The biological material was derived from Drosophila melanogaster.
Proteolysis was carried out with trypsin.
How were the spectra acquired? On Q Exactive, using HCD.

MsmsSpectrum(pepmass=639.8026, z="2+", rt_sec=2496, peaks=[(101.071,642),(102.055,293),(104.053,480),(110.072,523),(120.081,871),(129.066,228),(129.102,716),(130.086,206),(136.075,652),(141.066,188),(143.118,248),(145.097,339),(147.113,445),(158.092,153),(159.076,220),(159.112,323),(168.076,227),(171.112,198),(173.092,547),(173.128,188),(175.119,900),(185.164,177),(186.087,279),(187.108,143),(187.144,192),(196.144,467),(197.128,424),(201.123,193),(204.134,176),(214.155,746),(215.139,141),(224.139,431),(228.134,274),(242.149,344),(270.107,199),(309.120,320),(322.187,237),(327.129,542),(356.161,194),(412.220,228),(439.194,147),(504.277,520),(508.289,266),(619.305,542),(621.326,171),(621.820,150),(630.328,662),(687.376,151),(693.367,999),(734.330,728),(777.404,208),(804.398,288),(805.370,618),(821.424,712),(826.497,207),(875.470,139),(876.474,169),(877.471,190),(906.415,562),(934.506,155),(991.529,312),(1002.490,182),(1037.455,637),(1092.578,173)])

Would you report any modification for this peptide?
Yes. On the peptide: deamidation on N6.

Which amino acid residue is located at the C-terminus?
Arginine, i.e. R.

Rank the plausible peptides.
QLMTAN[Deamidated]DSLER
Confidence: 99%
Could also be: none found

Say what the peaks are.
y1+ +R 175.119, y4+ +SLE 504.277, y5+ +D 619.305, y6+ +N[Deamidated] 734.330, y7+ +A 805.370, y8+ +T 906.415, y9+ +M 1037.455, b2+ +QL 242.149, y1-NH3+ 158.092, b2-H2O+ 224.139, b3-NH3+ 356.161, a1+ 101.071, a2+ 214.155, imm. E 102.055, imm. M 104.053

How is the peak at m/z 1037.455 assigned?
m/z 1037.455: y9+, the last 9 residues (MTANDSLER), charge 1+.

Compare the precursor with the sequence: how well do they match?
Theoretical m/z = 639.8034, thus error = -1.2 ppm.

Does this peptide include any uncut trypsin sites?
None.

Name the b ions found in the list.
b2.